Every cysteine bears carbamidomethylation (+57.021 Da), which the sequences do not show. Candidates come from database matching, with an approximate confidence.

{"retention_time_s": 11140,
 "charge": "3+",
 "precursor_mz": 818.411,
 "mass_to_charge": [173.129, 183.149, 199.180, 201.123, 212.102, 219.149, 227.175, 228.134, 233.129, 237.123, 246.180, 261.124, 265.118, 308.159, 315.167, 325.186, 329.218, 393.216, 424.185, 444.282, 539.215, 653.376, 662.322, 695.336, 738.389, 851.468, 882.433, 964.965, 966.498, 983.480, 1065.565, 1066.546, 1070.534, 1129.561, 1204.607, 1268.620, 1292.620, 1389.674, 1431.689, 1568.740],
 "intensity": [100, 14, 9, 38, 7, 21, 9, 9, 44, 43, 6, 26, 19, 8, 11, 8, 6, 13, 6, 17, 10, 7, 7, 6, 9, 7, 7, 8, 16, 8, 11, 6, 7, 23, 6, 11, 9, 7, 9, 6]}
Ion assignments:
y2 +VK 246.180
y3 +M(+15.99) 393.216
y5 +FI 653.376
y7 +ND 882.433
y8 +T 983.480
y11 +GEV 1268.620
y12 +Y 1431.689
y13 +H 1568.740
y17^2+ 964.965
b2 +SI 201.123
b3 +N 315.167
y3-CH4SO 329.218
a2 173.129
internal LGG 228.134
internal INP 325.186
Peptide: SINPLGGFVHYGEVTNDFIM(+15.99)VK (confidence 0.99)
Modified residues: oxidation on M20; Chemical formula: C112H169N27O33S; Cleavages seen: 11 of 21; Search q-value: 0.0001; From protein: Large ribosomal subunit protein uL3 (RPL3, H0ZJ17); Position in protein: 313-334; Species: Taeniopygia guttata
Likely also present: FVPYYDLFM(+15.99)PSLK, 2+, precursor 818.41. Ions: y4 444.282, y6 738.389, y7 851.468, y8 966.498, y9 1129.561, y10 1292.620, y11 1389.674

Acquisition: The sample analysed here came from Taeniopygia guttata. Cleaved with trypsin. Run on Q Exactive, fragmented with HCD.